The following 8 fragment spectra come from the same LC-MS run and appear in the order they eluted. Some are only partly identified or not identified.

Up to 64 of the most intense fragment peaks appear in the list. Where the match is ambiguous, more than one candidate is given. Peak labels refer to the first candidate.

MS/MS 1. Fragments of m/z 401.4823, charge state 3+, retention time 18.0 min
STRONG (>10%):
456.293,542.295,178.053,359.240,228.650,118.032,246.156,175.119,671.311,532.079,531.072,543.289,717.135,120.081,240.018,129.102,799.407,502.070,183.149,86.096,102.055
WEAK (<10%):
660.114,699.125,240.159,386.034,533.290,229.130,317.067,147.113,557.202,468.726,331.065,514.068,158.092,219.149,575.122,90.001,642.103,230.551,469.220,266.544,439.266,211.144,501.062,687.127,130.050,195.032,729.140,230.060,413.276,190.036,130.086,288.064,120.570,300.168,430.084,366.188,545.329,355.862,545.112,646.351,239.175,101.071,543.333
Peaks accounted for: 175.12 -> y1 +R, 246.16 -> y2 +A, 359.24 -> y3 +L, 456.29 -> y4 +P, 228.65 -> y4 2+, 531.07 -> b4, 660.11 -> b5 +E, 158.09 -> y1-NH3, 229.13 -> y2-NH3, 439.27 -> y4-NH3, 642.10 -> b5-H2O, 729.14 -> b6-H2O, 183.15 -> internal PL-CO, 211.14 -> internal PL, 86.10 -> imm. L/I, 101.07 -> imm. Q, 102.06 -> imm. E
Best match: M[Oxidation]SQDESPLAR and an iron(III) ion in place of three protons (+52.911 Da), position not fixed by the fragments
Match confidence: high

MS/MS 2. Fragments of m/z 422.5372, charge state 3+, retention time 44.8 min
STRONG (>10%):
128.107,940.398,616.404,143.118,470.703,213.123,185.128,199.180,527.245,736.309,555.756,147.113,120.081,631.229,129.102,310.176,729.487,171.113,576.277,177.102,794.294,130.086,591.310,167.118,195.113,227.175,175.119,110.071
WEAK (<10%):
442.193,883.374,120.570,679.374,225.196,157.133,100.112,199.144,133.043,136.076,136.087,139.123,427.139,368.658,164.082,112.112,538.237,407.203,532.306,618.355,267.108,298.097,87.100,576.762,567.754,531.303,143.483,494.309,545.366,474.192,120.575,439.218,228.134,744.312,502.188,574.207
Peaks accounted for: 147.11 -> y1 +K, 310.18 -> y2 +Y, 439.22 -> y3 +E, 576.28 -> y4 +H, 736.31 -> y5 +C[Carbamidomethyl], 368.66 -> y5 2+, 883.37 -> y6 +F, 442.19 -> y6 2+, 940.40 -> y7 +G, 470.70 -> y7 2+, 527.25 -> y8 2+ +I, 555.76 -> y9 2+ +G, 213.12 -> b2 +[Acetyl]-IG, 129.10 -> y1-H2O, 130.09 -> y1-NH3, 195.11 -> b2-H2O, 128.11 -> a1, 185.13 -> a2, 143.12 -> internal GI-CO, 171.11 -> internal GI, 228.13 -> internal GIG, 267.11 -> internal HE, 298.10 -> internal C[Carbamidomethyl]H, 427.14 -> internal C[Carbamidomethyl]HE, 502.19 -> internal GFC[Carbamidomethyl]H, 574.21 -> internal FC[Carbamidomethyl]HE, 110.07 -> imm. H, 120.08 -> imm. F, 133.04 -> imm. C(cam), 136.08 -> imm. Y
Best match: [Acetyl]-IGIGFC[Carbamidomethyl]HEYK
Match confidence: moderate

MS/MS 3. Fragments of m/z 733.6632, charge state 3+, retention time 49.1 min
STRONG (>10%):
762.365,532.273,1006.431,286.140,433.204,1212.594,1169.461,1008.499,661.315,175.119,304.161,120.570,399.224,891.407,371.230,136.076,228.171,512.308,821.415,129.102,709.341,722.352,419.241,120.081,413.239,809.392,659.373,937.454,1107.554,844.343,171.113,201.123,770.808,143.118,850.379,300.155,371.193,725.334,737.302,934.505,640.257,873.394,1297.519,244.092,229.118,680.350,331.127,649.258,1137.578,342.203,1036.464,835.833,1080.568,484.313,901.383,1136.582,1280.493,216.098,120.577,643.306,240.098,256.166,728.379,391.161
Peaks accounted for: 175.12 -> y1 +R, 304.16 -> y2 +E, 433.20 -> y3 +E, 532.27 -> y4 +V, 661.32 -> y5 +E, 762.37 -> y6 +T, 891.41 -> y7 +E, 1006.43 -> y8 +D, 1169.46 -> y9 +M[Dioxidation], 1297.52 -> y10 +Q, 649.26 -> y10 2+, 770.81 -> y12 2+ +NE, 844.34 -> y13 2+ +F, 171.11 -> b2 +VA, 286.14 -> b3 +D, 399.22 -> b4 +I, 512.31 -> b5 +L, 659.37 -> b6 +F, 643.31 -> y5-H2O, 873.39 -> y7-H2O, 1280.49 -> y10-NH3, 640.26 -> y10-H2O 2+, 835.83 -> y13-NH3 2+, 143.12 -> a2, 371.23 -> a4, 484.31 -> a5, 201.12 -> internal DI-CO, 216.10 -> internal NE-CO, 229.12 -> internal DI, 244.09 -> internal NE, 300.16 -> internal ADI, 342.20 -> internal DIL, 391.16 -> internal FNE, 413.24 -> internal ADIL, 120.08 -> imm. F
Best match: VADILFNEQM[Dioxidation]DETEVEER
Match confidence: high
Bond coverage: 15 of 17

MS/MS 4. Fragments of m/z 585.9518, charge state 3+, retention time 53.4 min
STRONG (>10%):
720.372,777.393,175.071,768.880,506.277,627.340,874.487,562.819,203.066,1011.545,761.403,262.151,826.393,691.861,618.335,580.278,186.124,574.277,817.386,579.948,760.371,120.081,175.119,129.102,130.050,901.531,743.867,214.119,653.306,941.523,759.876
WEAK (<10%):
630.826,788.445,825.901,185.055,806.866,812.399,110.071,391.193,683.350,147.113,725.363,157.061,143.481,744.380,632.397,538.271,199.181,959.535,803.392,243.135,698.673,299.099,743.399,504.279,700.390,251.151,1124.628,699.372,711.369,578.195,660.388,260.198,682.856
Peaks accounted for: 147.11 -> y1 +K, 761.40 -> y6, 874.49 -> y7 +L, 1011.55 -> y8 +H, 506.28 -> y8 2+, 1124.63 -> y9 +I, 562.82 -> y9 2+, 627.34 -> y10 2+ +E, 691.86 -> y11 2+ +E, 720.37 -> y12 2+ +G, 777.39 -> y13 2+ +N, 203.07 -> b2 +DS, 129.10 -> y1-H2O, 743.40 -> y6-H2O, 744.38 -> y6-NH3, 618.34 -> y10-H2O 2+, 682.86 -> y11-H2O 2+, 683.35 -> y11-NH3 2+, 711.37 -> y12-H2O 2+, 768.88 -> y13-NH3 2+, 812.40 -> y14-NH3 2+, 185.06 -> b2-H2O, 299.10 -> b3-H2O, 175.07 -> a2, 579.95 -> p-H2O 3+, 580.28 -> p-NH3 3+, 110.07 -> imm. H
Best match: DSNGEEIHLTLES[Formyl]RK
Match confidence: low
Alternatives: DSNGEEIHLT[Formyl]LESRK (very low)
The site of the modification is ambiguous.

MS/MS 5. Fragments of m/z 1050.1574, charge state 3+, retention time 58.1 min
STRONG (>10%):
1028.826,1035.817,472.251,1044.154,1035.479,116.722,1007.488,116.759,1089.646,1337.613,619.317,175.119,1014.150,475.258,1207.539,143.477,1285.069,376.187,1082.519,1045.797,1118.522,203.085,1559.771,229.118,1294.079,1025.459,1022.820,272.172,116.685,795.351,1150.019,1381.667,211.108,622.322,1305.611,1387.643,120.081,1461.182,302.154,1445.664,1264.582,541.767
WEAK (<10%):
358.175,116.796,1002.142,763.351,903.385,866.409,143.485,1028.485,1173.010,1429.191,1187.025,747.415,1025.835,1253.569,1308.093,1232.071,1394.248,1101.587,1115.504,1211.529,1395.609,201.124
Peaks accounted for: 175.12 -> y1 +R, 472.25 -> y4 +PAE, 619.32 -> y5 +F, 747.42 -> y6 +K, 1082.52 -> y9 +STM[Oxidation], 541.77 -> y9 2+, 1387.64 -> b24 2+, 358.18 -> y3-NH3, 1025.46 -> b18-NH3 2+, 1028.83 -> p-CH4SO 3+, 1044.15 -> p-H2O 3+, 376.19 -> internal FLD, 475.26 -> internal VFLD, 120.08 -> imm. F
Best match: [Acetyl]-TTFVFLDHLKDTDTSGMDSTM[Oxidation]KFPAER
Match confidence: very low
Alternatives: TTFVFLDHLK[Acetyl]DTDTSGMDSTM[Oxidation]KFPAER (very low)
The site of the modification is ambiguous.

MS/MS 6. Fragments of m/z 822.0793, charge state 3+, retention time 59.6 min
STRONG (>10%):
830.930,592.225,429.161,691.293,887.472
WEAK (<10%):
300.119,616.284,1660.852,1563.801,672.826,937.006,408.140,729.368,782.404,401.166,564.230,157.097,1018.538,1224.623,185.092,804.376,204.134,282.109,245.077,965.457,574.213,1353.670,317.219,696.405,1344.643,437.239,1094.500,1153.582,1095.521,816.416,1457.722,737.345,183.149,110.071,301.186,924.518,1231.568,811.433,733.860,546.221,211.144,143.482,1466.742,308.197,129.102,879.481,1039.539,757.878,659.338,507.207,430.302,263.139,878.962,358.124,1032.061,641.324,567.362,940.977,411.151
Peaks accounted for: 204.13 -> y2 +GK, 317.22 -> y3 +I, 430.30 -> y4 +L, 567.36 -> y5 +H, 696.41 -> y6 +E, 811.43 -> y7 +D, 924.52 -> y8 +L, 1039.54 -> y9 +D, 1153.58 -> y10 +N, 1224.62 -> y11 +A, 1353.67 -> y12 +E, 1466.74 -> y13 +L, 1563.80 -> y14 +P, 782.40 -> y14 2+, 1660.85 -> y15 +P, 830.93 -> y15 2+, 887.47 -> y16 2+ +L, 937.01 -> y17 2+ +V, 1018.54 -> y18 2+ +Y, 185.09 -> b2 +[Delta:H(2)C(2)]-AS, 300.12 -> b3 +D, 429.16 -> b4 +E, 592.23 -> b5 +Y, 691.29 -> b6 +V, 804.38 -> b7 +L, 129.10 -> y1-H2O, 878.96 -> y16-NH3 2+, 282.11 -> b3-H2O, 411.15 -> b4-H2O, 574.21 -> b5-H2O, 157.10 -> a2, 401.17 -> a4, 564.23 -> a5, 183.15 -> internal LP-CO, 211.14 -> internal LP, 245.08 -> internal DE, 263.14 -> internal YV, 308.20 -> internal LPP, 408.14 -> internal DEY, 437.24 -> internal PPLE, 507.21 -> internal DEYV, 110.07 -> imm. H
Best match: [Delta:H(2)C(2)]-ASDEYVLPPLEANDLDEHLIGK
Match confidence: high
Bond coverage: 19 of 21

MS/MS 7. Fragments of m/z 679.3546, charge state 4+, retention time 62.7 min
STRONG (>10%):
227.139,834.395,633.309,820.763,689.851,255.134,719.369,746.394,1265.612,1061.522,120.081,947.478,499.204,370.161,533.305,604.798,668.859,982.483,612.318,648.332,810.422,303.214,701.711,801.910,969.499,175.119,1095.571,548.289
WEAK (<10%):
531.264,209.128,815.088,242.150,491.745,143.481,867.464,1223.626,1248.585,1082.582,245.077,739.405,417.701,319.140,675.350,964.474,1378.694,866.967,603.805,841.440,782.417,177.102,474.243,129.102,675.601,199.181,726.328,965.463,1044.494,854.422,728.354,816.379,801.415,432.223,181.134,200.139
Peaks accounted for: 175.12 -> y1 +R, 303.21 -> y2 +K, 533.31 -> y4 +TE, 648.33 -> y5 +D, 719.37 -> y6 +A, 834.40 -> y7 +D, 417.70 -> y7 2+, 947.48 -> y8 +I, 474.24 -> y8 2+, 1061.52 -> y9 +N, 531.26 -> y9 2+, 604.80 -> y10 2+ +F, 1265.61 -> y11 +G, 633.31 -> y11 2+, 1378.69 -> y12 +L, 689.85 -> y12 2+, 746.39 -> y13 2+ +L, 810.42 -> y14 2+ +Q, 866.97 -> y15 2+ +L, 701.71 -> y18 3+ +NKQ, 739.41 -> y19 3+ +I, 782.42 -> y20 3+ +E, 820.76 -> y21 3+ +D, 255.13 -> b2 +[Delta:H(2)C(2)]-EV, 370.16 -> b3 +D, 499.20 -> b4 +E, 726.33 -> b6 +IN, 854.42 -> b7 +K, 982.48 -> b8 +Q, 491.75 -> b8 2+, 1095.57 -> b9 +L, 548.29 -> b9 2+, 1223.63 -> b10 +Q, 612.32 -> b10 2+, 668.86 -> b11 2+ +L, 816.38 -> y7-H2O, 1044.49 -> y9-NH3, 1248.59 -> y11-NH3, 801.42 -> y14-H2O 2+, 801.91 -> y14-NH3 2+, 964.47 -> b8-H2O, 965.46 -> b8-NH3, 603.81 -> b10-NH3 2+, 227.14 -> a2, 242.15 -> internal QL, 245.08 -> internal DE, 319.14 -> internal GFN, 432.22 -> internal LGFN, 120.08 -> imm. F, 867.46 -> y15 2+ isotope
Best match: [Delta:H(2)C(2)]-EVDEINKQLQLLGFNIDADTEKR
Match confidence: high
Bond coverage: 20 of 22

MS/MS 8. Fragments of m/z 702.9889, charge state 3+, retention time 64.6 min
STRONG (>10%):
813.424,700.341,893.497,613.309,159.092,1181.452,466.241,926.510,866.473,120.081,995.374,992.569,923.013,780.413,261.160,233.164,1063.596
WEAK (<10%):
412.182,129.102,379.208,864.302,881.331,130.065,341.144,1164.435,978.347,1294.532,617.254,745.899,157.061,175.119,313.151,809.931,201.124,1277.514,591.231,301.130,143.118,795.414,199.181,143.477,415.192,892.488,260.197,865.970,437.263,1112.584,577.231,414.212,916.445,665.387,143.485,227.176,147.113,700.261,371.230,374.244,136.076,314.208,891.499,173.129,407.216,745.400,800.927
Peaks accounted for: 175.12 -> y1 +R, 379.21 -> y3 +GF, 466.24 -> y4 +S, 613.31 -> y5 +F, 700.34 -> y6 +S, 813.42 -> y7 +L, 407.22 -> y7 2+, 926.51 -> y8 +L, 1112.58 -> y9 +W, 415.19 -> b4, 617.25 -> b6 +SD, 881.33 -> b8 +C[Trioxidation]L, 995.37 -> b9 +N, 1181.45 -> b10 +W, 591.23 -> b10 2+, 1294.53 -> b11 +L, 795.41 -> y7-H2O, 864.30 -> b8-NH3, 978.35 -> b9-NH3, 1164.44 -> b10-NH3, 1277.51 -> b11-NH3, 173.13 -> internal LS-CO, 199.18 -> internal LL-CO, 201.12 -> internal LS, 227.18 -> internal LL, 301.13 -> internal NW, 314.21 -> internal LLS, 414.21 -> internal LNW, 120.08 -> imm. F, 159.09 -> imm. W
Best match: GNKDSDC[Trioxidation]LNWLLSFSGFR
Match confidence: high
Bond coverage: 11 of 17

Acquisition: Sample: Caenorhabditis elegans. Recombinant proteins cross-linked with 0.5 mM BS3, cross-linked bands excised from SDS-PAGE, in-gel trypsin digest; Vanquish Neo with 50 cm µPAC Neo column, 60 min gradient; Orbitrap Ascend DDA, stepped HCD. Sample details: treatment: BS3 cross-linking; dose: 0.5 mM BS3; extract: in-gel trypsin digest of cross-linked bands. Proteins were subjected to digestion with trypsin. Instrument of acquisition: Orbitrap Ascend.